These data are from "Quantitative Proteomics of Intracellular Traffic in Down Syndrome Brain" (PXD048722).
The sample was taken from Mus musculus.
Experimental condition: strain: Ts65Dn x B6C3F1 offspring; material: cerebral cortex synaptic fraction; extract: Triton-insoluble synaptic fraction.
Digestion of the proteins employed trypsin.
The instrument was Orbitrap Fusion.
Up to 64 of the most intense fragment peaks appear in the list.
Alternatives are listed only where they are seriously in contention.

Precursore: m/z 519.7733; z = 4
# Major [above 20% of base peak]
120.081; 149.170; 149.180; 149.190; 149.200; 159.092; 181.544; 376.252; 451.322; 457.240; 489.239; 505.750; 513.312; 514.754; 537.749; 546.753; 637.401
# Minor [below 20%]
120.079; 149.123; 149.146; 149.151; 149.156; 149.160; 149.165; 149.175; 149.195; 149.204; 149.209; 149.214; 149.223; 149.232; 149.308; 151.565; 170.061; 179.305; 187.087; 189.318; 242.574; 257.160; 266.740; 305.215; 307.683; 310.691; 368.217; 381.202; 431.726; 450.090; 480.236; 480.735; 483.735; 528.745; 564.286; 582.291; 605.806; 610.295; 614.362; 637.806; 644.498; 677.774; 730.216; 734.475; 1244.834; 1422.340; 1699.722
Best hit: (tmtpro)-AHTM(ox)TDDVTFWK(tmtpro)
Certainty: almost certain
Molecular formula: C81[13C]14H144N18[15N]4O27S; Error: -0.1 ppm; Matched intensity: 49%; Cleavages seen: 9 of 11; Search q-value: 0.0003; Order taken from the database: V8-F10
Interpreted peaks: y1 (451.322); imm F (120.081); imm W (159.092); b7++ (546.753); y2 (637.401); b6++ (489.239); b2 (513.312); b7-H2O++ (537.749); b1 (376.252); y2-NH3++ (310.691); b4++ (381.202); b3++ (307.683); b9-H2O++ (637.806); tag ion (305.215); b2++ (257.160); b5++ (431.726); b3 (614.362); b6-H2O++ (480.236)